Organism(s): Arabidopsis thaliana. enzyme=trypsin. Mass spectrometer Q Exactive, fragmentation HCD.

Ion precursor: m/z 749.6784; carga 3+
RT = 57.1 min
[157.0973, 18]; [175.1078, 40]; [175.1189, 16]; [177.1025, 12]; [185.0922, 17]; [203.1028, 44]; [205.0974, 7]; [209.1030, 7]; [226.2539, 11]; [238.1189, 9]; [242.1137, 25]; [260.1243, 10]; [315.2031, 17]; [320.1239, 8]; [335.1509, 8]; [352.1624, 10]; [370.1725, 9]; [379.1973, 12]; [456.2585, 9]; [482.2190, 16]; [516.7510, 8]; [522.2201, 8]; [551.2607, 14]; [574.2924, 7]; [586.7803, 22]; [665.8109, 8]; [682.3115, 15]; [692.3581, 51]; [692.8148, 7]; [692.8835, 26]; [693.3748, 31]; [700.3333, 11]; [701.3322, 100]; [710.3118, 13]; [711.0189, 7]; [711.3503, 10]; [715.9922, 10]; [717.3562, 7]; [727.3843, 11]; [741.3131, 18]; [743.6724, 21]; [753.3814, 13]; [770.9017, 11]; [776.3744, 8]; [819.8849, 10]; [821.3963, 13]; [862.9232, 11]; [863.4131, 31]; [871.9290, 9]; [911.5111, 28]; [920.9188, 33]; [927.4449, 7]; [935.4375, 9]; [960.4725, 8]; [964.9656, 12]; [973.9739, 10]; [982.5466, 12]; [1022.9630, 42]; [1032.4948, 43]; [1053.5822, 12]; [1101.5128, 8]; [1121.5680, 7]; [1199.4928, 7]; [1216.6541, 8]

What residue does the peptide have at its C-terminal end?
Lysine, i.e. K.

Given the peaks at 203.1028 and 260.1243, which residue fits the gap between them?
The step is 57.0215; glycine (G) has residue mass 57.0215 and matches it.

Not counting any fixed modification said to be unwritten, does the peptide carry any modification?
Affirmative: phosphorylation on S8.

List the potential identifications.
TTGFDSSS(+79.97)PAYAAPHFSKPAK
Confidence: high, 99%

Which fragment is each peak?
b2 at 203.1028; y19++ at 1022.9630; a2 at 175.1078; y17++ at 920.9188; y8 at 911.5111; b3-H2O at 242.1137; p-H2O+++ at 743.6724; b2-H2O at 185.0922; y3 at 315.2031; y19+++ at 682.3115; y9 at 982.5466; internal-GF-CO at 177.1025; y10 at 1053.5822; y14-H3PO4++ at 727.3843; y15-H3PO4++ at 770.9017; b3 at 260.1243; y20+++ at 715.9922; y19-H3PO4++ at 973.9739; y15++ at 819.8849; y8++ at 456.2585; y17-H3PO4++ at 871.9290; y11 at 1216.6541; b5 at 522.2201; y14++ at 776.3744; internal-GFD at 320.1239; internal-GF at 205.0974